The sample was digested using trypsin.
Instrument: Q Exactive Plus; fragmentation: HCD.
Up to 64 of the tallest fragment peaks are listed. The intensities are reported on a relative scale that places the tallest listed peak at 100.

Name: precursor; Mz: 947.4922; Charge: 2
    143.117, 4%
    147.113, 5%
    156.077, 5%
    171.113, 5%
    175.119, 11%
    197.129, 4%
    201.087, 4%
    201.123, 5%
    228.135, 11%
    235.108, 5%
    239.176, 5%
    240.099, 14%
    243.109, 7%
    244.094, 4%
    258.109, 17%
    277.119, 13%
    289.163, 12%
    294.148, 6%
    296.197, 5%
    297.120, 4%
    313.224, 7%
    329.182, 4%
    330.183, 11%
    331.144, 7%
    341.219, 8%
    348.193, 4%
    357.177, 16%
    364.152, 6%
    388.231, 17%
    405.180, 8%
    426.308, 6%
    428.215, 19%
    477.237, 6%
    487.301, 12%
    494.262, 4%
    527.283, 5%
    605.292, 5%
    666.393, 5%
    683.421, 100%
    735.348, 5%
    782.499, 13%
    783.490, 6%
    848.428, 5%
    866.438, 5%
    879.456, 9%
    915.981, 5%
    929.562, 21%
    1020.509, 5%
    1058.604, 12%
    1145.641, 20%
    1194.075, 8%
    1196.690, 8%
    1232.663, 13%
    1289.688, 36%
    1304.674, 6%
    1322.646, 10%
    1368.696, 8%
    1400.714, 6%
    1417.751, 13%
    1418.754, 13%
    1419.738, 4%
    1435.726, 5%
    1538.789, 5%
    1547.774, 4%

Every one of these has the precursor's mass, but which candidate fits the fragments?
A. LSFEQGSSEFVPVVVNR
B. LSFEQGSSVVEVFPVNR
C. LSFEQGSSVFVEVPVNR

A - LSFEQGSSEFVPVVVNR.

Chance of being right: 99%
Peak identities: 175.12 = y1, 197.13 = VP internal, 201.12 = b2, 235.11 = SF internal, 240.10 = EQ-H2O internal, 258.11 = EQ internal, 277.12 = FE internal, 289.16 = y2, 296.20 = VPV internal, 330.18 = b3-H2O, 348.19 = b3, 364.15 = SFE internal, 388.23 = y3, 405.18 = FEQ internal, 477.24 = b4, 487.30 = y4, 605.29 = b5, 666.39 = y6-NH3, 683.42 = y6, 782.50 = y7, 929.56 = y8, 1058.60 = y9, 1145.64 = y10, 1232.66 = y11, 1289.69 = y12, 1400.71 = y13-NH3, 1417.75 = y13, 1418.75 = y13 iso1